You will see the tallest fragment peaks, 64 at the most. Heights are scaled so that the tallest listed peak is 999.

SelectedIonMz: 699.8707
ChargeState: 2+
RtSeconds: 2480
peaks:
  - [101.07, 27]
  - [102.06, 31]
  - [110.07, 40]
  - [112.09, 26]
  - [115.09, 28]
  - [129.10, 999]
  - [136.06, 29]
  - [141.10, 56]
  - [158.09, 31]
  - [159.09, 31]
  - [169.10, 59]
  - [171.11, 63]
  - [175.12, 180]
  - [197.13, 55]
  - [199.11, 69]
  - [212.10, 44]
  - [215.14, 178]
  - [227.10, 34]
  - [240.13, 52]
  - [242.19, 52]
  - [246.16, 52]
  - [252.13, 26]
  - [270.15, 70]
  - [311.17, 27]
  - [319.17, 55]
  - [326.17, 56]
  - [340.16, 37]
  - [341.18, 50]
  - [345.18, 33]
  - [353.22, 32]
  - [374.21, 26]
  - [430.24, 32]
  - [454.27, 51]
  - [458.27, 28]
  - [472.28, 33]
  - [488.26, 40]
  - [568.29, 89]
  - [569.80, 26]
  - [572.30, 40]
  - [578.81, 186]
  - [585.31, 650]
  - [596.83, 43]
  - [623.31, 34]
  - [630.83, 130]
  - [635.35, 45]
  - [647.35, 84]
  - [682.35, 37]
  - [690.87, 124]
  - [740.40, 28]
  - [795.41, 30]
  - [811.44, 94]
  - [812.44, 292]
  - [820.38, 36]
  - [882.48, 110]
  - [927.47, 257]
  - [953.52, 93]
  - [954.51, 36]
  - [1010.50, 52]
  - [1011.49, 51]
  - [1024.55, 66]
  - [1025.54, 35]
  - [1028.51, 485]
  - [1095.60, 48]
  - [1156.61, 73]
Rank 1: ELKTDNLPNQAR (firm)
Chemical formula: C58H99N19O21 | Theoretical neutral mass: 1397.7263 Da | Error: +0.4 ppm | Protein match: Polypyrimidine tract-binding protein 3 (PTBP3, O95758) | Position in protein: 135-146 | Taxon: Homo sapiens | Observed mass: 1397.727 Da
Labelled peaks:
175.12 → y1
246.16 → y2
374.21 → y3
488.26 → y4
585.31 → y5
812.44 → y7
927.47 → y8
1028.51 → y9
1156.61 → y10
578.81 → y10^2
635.35 → y11^2
472.28 → b4
158.09 → y1-NH3
568.29 → y5-NH3
341.18 → y6-NH3^2
795.41 → y7-NH3
1010.50 → y9-H2O
1011.49 → y9-NH3
569.80 → y10-H2O^2
353.22 → b3-H2O
454.27 → b4-H2O
102.06 → a1
215.14 → a2
690.87 → precursor-H2O^2
212.10 → internal PN
242.19 → internal LK
340.16 → internal PNQ
345.18 → internal KTD
101.07 → Q immonium
112.09 → R-NH3 immonium

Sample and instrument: The study covers Escherichia coli and Homo sapiens. The sample: strain: HEK-293; material: cells; method: Q Exactive, data-dependent HCD, unlabeled. Protein digestion was performed with trypsin. The data were collected using HCD fragmentation.